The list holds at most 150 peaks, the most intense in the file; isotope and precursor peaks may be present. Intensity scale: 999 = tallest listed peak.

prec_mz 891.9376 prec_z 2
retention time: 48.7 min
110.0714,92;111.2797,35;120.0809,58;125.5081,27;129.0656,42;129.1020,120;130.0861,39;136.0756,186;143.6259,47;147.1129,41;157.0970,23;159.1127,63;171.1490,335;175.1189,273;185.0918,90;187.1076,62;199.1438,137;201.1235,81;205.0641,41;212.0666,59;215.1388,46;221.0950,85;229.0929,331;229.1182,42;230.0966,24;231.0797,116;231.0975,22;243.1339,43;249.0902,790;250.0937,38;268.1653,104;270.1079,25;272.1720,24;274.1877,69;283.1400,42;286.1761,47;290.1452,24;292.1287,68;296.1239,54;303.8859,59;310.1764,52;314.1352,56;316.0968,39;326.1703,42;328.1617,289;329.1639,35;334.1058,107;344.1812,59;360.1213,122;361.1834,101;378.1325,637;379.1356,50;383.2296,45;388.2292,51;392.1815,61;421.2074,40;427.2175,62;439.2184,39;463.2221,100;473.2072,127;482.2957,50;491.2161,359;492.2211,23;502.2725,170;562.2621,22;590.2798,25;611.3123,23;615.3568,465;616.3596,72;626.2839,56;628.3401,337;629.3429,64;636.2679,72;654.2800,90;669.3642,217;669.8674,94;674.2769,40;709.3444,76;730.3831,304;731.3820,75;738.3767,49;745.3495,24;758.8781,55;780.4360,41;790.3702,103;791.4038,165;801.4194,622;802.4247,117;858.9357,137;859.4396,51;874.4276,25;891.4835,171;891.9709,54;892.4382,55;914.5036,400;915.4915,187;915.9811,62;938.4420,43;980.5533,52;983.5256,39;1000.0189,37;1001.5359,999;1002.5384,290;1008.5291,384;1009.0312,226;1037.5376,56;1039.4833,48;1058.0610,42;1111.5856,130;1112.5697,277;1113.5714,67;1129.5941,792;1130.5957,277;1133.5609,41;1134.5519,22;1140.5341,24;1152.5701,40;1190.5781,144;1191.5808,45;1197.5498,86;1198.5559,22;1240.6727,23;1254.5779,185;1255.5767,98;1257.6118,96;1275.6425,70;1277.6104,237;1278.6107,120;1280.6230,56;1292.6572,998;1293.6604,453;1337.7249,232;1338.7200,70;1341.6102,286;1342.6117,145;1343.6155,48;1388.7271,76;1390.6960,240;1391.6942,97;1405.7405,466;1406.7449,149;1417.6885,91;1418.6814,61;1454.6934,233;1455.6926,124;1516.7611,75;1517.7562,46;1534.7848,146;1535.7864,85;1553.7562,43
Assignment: M[Oxidation]TELYQSLADLNNVR
Est. probability: 0.99
Mods: oxidation on M1; Calculated mass: 1781.8618 Da; Precursor mass error: -0.6 ppm; Share of listed intensity explained: 60%; Cleavages seen: 13 of 14; Precursor neutral mass: 1781.861 Da; Stretches of unproven order: M1-T2
Ion assignments: 136.0756 immonium Y, 175.1189 y1, 185.0918 b2-CH4SO, 201.1235 internal-SL, 215.1388 internal-EL-CO, 221.0950 a2, 229.0929 internal-NN, 229.1182 internal-DL, 230.0966 internal-NN isotope, 231.0797 b2-H2O, 231.0975 internal-TE, 243.1339 internal-EL, 249.0902 b2, 250.0937 b2 isotope, 274.1877 y2, 292.1287 internal-YQ, 314.1352 b3-CH4SO, 326.1703 internal-TEL-H2O, 328.1617 internal-NNV, 329.1639 internal-NNV isotope, 344.1812 internal-TEL, 360.1213 b3-H2O, 378.1325 b3, 379.1356 b3 isotope, 388.2292 y3, 427.2175 b4-CH4SO, 463.2221 a4, 473.2072 b4-H2O, 491.2161 b4, 492.2211 b4 isotope, 502.2725 y4, 590.2798 b5-CH4SO, 615.3568 y5, 616.3596 y5 isotope, 626.2839 a5, 636.2679 b5-H2O, 654.2800 b5, 730.3831 y6, 731.3820 y6 isotope, 801.4194 y7, 802.4247 y7 isotope, 914.5036 y8, 983.5256 y9-H2O, 1001.5359 y9, 1002.5384 y9 isotope, 1111.5856 y10-H2O, 1112.5697 y10-NH3, 1113.5714 y10-NH3 isotope, 1129.5941 y10, 1130.5957 y10 isotope, 1275.6425 y11-NH3, 1292.6572 y11, 1293.6604 y11 isotope, 1388.7271 y12-NH3, 1405.7405 y12, 1406.7449 y12 isotope, 1516.7611 y13-H2O, 1517.7562 y13-H2O isotope, 1534.7848 y13, 1535.7864 y13 isotope

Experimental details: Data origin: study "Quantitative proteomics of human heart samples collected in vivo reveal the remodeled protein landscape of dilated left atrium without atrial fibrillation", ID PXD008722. Sampled organism(s): Homo sapiens. Recorded for this sample: material: right atrium biopsy; clinical group: mitral valve regurgitation; fraction: 6. The proteins were cleaved with trypsin. MS instrument: Q Exactive | fragmentation: HCD.